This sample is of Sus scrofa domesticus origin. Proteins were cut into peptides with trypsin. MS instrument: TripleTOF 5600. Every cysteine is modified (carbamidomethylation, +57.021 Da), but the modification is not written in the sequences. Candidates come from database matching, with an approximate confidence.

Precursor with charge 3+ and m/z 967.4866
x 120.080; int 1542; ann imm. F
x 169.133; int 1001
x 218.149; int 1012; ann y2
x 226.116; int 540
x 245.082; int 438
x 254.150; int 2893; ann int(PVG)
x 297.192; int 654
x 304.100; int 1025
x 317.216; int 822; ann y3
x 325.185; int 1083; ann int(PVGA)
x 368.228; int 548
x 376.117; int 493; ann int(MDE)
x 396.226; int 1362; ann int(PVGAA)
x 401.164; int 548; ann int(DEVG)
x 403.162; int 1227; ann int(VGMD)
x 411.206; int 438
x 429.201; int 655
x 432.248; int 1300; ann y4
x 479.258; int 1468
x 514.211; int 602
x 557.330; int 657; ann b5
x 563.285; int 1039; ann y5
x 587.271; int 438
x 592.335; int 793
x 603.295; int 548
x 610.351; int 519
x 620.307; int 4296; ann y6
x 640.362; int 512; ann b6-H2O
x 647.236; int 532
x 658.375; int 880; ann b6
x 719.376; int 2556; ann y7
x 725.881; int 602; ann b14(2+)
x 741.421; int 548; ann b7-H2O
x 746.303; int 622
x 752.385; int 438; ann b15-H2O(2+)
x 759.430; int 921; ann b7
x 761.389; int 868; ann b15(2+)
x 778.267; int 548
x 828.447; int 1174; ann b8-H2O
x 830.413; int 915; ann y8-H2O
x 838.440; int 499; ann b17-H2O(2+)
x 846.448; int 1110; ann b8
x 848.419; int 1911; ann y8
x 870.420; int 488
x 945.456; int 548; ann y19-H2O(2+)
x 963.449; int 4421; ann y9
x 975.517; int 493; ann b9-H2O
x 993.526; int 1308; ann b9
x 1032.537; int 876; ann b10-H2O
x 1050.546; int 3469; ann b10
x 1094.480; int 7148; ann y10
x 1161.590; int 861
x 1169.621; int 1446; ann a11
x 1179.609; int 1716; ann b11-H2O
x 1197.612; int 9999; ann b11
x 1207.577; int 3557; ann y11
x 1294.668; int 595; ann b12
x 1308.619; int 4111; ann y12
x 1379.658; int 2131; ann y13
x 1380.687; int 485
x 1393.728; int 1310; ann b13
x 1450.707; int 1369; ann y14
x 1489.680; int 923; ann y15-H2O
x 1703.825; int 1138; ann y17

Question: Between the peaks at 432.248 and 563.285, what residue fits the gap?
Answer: The spacing comes out at 131.037. That corresponds to methionine (M), residue mass 131.040.

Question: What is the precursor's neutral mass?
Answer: 2899.438 Da. Working: subtract the proton mass 1.00728 from the m/z, then multiply by 3.

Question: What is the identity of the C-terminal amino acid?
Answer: K, that is, lysine.

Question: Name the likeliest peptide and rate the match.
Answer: KLDSLTTSFGFPVGAATLMDEVGMDVAK - very strong

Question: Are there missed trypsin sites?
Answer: Cleavage did not occur after K1; the total is 1.

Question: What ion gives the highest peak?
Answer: Ion: b11. m/z: 1197.612. Corresponds to the first 11 residues (KLDSLTTSFGF), charge 1+.

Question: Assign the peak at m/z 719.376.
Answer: The ion at m/z 719.376 is y7, corresponding to the last 7 residues (VGMDVAK), charge 1+.